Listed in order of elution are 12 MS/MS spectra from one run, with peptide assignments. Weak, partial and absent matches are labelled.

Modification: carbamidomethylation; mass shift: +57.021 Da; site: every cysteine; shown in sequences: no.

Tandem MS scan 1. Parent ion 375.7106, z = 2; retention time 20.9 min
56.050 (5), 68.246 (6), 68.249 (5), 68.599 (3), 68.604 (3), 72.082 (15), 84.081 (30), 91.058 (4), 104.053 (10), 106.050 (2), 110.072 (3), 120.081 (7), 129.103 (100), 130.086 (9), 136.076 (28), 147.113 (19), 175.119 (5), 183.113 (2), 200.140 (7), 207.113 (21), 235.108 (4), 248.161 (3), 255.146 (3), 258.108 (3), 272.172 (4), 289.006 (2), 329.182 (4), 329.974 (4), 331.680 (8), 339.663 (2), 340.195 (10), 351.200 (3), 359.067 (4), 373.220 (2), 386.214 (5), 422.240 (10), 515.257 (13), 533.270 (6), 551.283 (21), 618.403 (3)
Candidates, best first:
1. AKEAGFK (0.90)
Peak identities: 84.081 -> immonium K-NH3, 120.081 -> immonium F, 129.103 -> y1-H2O, 130.086 -> y1-NH3, 147.113 -> y1, 183.113 -> b2-NH3, 200.140 -> b2, 258.108 -> internal-EAG, 329.182 -> b3, 331.680 -> y6-NH3 2+, 340.195 -> y6 2+, 351.200 -> y3, 422.240 -> y4, 533.270 -> y5-H2O, 551.283 -> y5

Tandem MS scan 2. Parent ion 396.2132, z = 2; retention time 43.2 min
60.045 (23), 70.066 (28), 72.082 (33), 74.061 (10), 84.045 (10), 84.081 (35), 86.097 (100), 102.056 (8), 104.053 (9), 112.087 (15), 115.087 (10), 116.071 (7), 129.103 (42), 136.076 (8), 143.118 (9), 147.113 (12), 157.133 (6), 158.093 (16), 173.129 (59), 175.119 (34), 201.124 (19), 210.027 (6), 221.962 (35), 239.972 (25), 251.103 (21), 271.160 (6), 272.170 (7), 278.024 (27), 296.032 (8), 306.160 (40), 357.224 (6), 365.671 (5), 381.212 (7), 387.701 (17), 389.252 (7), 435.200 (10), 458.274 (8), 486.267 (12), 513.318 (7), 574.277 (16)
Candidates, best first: no confident match

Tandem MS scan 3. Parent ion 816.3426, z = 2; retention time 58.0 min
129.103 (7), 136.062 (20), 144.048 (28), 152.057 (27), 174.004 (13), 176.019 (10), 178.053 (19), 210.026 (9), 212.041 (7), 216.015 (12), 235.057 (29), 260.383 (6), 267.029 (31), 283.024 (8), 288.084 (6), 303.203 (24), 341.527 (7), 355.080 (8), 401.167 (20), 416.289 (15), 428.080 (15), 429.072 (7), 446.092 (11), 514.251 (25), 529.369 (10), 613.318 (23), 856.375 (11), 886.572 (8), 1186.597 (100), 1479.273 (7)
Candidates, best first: no confident match

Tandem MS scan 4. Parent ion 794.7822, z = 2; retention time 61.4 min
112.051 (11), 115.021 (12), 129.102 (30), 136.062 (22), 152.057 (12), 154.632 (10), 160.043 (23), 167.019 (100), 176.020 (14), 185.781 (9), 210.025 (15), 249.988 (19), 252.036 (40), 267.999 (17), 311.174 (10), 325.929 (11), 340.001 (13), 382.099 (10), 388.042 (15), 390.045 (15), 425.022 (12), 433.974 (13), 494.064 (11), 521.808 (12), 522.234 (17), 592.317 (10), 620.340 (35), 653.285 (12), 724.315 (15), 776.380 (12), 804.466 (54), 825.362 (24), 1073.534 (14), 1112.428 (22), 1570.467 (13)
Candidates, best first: no peptide assigned

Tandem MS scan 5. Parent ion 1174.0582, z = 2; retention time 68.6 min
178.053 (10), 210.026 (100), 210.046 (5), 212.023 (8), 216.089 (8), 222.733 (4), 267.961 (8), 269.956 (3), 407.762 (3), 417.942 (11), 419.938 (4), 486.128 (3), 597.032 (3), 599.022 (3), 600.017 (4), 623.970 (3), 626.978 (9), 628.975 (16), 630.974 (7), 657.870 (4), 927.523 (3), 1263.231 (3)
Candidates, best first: unidentified

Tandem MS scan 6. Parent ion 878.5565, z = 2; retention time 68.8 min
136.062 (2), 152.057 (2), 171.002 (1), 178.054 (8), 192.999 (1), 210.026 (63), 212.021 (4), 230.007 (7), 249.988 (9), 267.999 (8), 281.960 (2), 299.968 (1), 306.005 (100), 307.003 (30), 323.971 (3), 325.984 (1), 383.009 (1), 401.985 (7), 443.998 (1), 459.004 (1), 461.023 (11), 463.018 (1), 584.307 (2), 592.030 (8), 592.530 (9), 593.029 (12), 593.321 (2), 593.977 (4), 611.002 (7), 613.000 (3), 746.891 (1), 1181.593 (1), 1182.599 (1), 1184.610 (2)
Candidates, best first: none found

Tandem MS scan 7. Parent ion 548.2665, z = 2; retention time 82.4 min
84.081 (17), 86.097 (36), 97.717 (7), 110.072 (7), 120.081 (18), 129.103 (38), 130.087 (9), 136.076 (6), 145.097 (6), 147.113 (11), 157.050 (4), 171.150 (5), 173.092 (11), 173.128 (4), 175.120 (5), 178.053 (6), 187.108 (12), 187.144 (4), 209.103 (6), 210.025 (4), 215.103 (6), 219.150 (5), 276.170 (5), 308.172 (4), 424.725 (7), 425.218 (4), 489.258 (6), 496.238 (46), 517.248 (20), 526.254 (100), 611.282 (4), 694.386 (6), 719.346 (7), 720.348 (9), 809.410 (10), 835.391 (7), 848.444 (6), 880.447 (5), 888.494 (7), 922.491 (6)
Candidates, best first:
1. KALEDYDNK (0.25)
2. none of these (0.75)
Peak identities: 84.081 -> immonium K-NH3, 86.097 -> immonium L/I, 129.103 -> y1-H2O, 130.087 -> y1-NH3, 136.076 -> immonium Y, 147.113 -> y1, 720.348 -> b6, 835.391 -> b7

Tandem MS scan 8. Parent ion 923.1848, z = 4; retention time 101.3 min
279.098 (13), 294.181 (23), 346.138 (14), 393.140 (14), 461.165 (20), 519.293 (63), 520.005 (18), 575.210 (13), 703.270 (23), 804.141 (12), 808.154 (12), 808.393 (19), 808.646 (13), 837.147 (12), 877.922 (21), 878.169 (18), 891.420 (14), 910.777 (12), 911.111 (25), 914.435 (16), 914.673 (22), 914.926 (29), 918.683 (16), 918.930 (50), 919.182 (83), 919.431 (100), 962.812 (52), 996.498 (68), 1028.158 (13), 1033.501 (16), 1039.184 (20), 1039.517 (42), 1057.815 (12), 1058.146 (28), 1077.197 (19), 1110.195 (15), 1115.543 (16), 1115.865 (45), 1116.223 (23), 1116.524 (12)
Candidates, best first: not identified

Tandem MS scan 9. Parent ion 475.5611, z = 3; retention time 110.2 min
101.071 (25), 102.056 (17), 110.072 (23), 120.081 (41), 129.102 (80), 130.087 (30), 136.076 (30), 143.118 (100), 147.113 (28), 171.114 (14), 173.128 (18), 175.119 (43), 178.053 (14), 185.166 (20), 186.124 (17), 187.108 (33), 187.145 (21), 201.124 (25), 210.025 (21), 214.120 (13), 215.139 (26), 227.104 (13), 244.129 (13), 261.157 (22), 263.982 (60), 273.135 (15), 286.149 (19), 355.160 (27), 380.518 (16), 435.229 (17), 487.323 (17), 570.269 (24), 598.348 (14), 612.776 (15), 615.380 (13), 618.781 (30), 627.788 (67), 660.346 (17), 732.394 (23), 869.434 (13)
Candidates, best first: no peptide assigned

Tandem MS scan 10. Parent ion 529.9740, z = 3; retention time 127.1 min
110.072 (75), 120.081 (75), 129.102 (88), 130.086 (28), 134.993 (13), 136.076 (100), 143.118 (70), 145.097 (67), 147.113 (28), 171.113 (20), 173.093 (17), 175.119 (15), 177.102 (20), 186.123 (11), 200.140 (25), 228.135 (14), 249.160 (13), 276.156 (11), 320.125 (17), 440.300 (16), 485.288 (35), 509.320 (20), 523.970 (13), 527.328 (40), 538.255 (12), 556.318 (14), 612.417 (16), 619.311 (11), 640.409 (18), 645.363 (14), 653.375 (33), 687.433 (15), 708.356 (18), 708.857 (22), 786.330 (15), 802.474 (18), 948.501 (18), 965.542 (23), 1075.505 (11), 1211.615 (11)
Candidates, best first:
1. RLGISLSGTGKELEK (0.90)
Peak identities: 129.102 -> y1-H2O, 130.086 -> y1-NH3, 147.113 -> y1, 276.156 -> y2, 440.300 -> b4, 509.320 -> b5-H2O, 523.970 -> parent-H2O 3+, 527.328 -> b5, 612.417 -> a6, 640.409 -> b6, 948.501 -> y9

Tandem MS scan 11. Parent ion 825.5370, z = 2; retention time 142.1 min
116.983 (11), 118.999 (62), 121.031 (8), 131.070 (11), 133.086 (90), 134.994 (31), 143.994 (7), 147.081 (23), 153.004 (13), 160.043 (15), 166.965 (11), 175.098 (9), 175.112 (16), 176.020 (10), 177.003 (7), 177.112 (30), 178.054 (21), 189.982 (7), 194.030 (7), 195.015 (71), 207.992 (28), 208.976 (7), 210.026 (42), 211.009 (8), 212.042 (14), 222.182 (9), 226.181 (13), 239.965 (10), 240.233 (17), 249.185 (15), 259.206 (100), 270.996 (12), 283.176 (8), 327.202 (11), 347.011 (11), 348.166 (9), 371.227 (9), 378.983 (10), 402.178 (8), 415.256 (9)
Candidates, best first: no peptide assigned

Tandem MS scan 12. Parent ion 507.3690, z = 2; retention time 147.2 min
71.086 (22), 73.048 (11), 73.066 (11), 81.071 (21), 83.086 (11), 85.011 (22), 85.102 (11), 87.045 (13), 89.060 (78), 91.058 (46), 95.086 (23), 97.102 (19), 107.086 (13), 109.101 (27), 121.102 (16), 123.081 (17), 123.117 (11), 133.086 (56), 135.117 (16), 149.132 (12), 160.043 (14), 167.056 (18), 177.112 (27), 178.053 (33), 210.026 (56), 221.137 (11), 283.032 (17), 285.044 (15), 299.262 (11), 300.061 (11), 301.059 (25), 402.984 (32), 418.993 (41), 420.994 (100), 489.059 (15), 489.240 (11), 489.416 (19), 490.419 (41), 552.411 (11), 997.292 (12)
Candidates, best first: no peptide assigned

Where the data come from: The sample was taken from Staphylococcus aureus. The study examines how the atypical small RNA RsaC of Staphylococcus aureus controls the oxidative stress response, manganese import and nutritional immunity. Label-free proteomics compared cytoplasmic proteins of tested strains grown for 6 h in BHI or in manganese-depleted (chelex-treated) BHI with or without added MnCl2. Proteolysis was carried out with trypsin.